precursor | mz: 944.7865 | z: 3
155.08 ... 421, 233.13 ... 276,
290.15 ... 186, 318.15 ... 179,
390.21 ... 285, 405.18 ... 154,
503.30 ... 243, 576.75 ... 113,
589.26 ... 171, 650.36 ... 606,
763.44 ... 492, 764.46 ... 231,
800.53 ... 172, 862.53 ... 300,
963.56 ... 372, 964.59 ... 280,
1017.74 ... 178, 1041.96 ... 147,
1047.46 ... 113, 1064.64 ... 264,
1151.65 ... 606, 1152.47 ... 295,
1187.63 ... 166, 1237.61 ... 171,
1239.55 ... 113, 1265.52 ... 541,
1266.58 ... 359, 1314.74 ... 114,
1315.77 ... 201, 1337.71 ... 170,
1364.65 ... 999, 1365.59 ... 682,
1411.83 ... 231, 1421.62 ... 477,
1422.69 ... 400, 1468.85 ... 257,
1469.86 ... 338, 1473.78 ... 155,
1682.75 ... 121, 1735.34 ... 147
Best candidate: (-17.03)-QC(+57.02)QDSLGHQDLVGPYSTTVLFISQR, 90%
Modified residues: cyclisation to pyroglutamate on the N-terminus and carbamidomethylation on C2; Molecular formula: C123H190N34O41S; Matched intensity: 36%; Source protein: Fibronectin type-III domain-containing protein 3A (FNDC3A, Q9Y2H6); Precursor neutral mass: 2831.338 Da; Stretches of unproven order: Q1-L11, V12-G13, P14-Y15, S16-T17, S23-R25
Identified fragments:
650.36  y5
1151.65  y10
1265.52  b11
763.44  y6
1421.62  b13
963.56  y8
862.53  y7
390.21  y3
503.30  y4
318.15  GPY internal
405.18  GPYS internal

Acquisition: Organism: Homo sapiens. The proteins were cleaved with trypsin. Precursor fragmentation: HCD.